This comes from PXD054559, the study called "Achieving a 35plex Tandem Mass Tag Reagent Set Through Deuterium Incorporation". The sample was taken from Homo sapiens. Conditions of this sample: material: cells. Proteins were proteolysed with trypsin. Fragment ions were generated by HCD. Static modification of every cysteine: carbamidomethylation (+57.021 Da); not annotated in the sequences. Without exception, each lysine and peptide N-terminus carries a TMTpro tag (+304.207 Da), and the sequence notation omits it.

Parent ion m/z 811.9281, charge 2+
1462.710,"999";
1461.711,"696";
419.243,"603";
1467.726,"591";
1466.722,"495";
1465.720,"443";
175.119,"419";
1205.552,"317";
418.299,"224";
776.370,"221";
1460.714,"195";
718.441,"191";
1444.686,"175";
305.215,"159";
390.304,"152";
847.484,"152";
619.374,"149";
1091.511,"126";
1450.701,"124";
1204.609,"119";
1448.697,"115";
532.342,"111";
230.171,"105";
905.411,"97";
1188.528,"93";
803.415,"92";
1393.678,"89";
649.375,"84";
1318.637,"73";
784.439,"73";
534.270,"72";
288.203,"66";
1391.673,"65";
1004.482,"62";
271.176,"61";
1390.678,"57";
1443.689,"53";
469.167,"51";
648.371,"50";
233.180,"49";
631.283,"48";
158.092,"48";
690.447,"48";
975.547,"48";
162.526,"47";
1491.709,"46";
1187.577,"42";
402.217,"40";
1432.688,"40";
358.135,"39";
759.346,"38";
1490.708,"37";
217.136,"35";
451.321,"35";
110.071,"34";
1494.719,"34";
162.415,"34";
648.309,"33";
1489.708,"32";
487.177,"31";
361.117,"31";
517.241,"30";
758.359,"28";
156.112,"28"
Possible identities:
* INSVEQNDMLR (high)
PTMs: only the fixed ones; Formula: C61[13C]7H116N18[15N]2O23S; Bonds covered: 10 of 10; Source protein: Sodium/hydrogen exchanger 7 (SLC9A7, Q96T83)
Explained peaks:
- y1, 175.119
- y2, 288.203
- y3, 419.243
- y4, 534.270
- y5, 648.309
- y6, 776.370
- y7, 905.411
- y8, 1004.482
- y9, 1091.511
- y10, 1205.552
- b1, 418.299
- b2, 532.342
- b3, 619.374
- b4, 718.441
- b5, 847.484
- b6, 975.547
- b8, 1204.609
- y1-NH3, 158.092
- y2-NH3, 271.176
- y3-NH3, 402.217
- y4-NH3, 517.241
- y5-NH3, 631.283
- y6-H2O, 758.359
- y6-NH3, 759.346
- y10-NH3, 1188.528
- b8-NH3, 1187.577
- b9-NH3, 1318.637
- a1, 390.304
- a4, 690.447
- parent-NH3^2+, 803.415
- internal-QND, 358.135
- internal-NDM, 361.117
- internal-EQND, 487.177
- whole tag, 305.215